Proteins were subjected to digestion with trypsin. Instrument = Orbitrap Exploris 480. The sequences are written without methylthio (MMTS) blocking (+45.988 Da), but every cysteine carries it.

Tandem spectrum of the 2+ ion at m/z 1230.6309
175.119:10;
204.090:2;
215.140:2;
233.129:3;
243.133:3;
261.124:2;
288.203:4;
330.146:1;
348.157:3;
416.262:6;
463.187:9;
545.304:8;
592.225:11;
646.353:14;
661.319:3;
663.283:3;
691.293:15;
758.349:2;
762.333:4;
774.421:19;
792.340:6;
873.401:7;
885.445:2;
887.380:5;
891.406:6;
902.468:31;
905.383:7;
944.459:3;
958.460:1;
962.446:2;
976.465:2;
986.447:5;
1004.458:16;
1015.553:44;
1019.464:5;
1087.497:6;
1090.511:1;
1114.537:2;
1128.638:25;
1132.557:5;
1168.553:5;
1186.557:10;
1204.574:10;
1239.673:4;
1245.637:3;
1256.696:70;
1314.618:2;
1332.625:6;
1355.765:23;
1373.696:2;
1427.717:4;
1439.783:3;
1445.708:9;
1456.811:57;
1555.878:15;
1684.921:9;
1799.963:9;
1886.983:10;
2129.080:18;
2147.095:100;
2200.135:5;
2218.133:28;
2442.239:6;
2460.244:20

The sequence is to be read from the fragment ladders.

Since the precursor at m/z 1230.6309 has charge 2+, its neutral mass is 2459.247 Da.

In the y series, reading runs from the C-terminus and begins at water plus a proton (19.018):
y1 175.119: +156.101 = R
y2 288.203: +113.084 = L/I
y3 416.262: +128.059 = Q
y4 545.304: +129.042 = E
y5 646.353: +101.049 = T
y7 902.468: +256.115 = perhaps Q + Q
y8 1015.553: +113.085 = L/I
y9 1128.638: +113.085 = L/I
y10 1256.696: +128.058 = Q
y11 1355.765: +99.069 = V
y12 1456.811: +101.046 = T
y13 1555.878: +99.067 = V
y14 1684.921: +129.043 = E
y15 1799.963: +115.042 = D
y16 1886.983: +87.020 = S
y18 2147.095: +260.112 = a gap that fits L/I + M(+15.99), or P + Y (order open)
y19 2218.133: +71.038 = A
Gap from the last y ion to MH+: 242.12 = a gap that fits E + L/I, or K + N (order open)

b-ion ladder, read starting at the N-terminus, from a single proton (1.007):
b2 243.133: +242.126 = a gap that fits E + L/I, or K + N (order open)
b? 661.319: +418.186 = a gap, not read here
b? 905.383: +244.064 = a gap that fits D + E (order open)
b? 1004.458: +99.075 = V
b? 1204.574: +200.116 = a gap that fits L/I + S, or T + V (order open)
b? 1332.625: +128.051 = Q
b? 1445.708: +113.083 = L/I

These singly charged ions give only part of the sequence: (242.126 Da)A(260.112 Da)SDEVTVQLL(256.115 Da)TEQLR. Leu and Ile weigh the same, so both are written L.

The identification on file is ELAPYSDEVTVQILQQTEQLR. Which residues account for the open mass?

EL weighs 242.127, for the gap of 242.126.
PY weighs 260.116, for the gap of 260.112.
QQ weighs 256.117, for the gap of 256.115.
Its calculated mass is 2459.254 Da, and the precursor gives 2459.247.

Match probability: 0.99
Ions assigned: 175.119 -> y1, 215.140 -> a2, 233.129 -> internal-PY-28, 243.133 -> b2, 261.124 -> internal-PY, 288.203 -> y2, 330.146 -> internal-PYS-18, 348.157 -> internal-PYS, 416.262 -> y3, 545.304 -> y4, 592.225 -> internal-PYSDE, 646.353 -> y5, 661.319 -> b6, 691.293 -> internal-PYSDEV, 885.445 -> y7-17, 887.380 -> b8-18, 902.468 -> y7, 905.383 -> b8, 976.465 -> a9, 986.447 -> b9-18, 1004.458 -> b9, 1015.553 -> y8, 1087.497 -> b10-18, 1128.638 -> y9, 1186.557 -> b11-18, 1204.574 -> b11, 1239.673 -> y10-17, 1256.696 -> y10, 1314.618 -> b12-18, 1332.625 -> b12, 1355.765 -> y11, 1427.717 -> b13-18, 1439.783 -> y12-17, 1445.708 -> b13, 1456.811 -> y12, 1555.878 -> y13, 1684.921 -> y14, 1799.963 -> y15, 1886.983 -> y16, 2129.080 -> y18-18, 2147.095 -> y18, 2200.135 -> y19-18, 2218.133 -> y19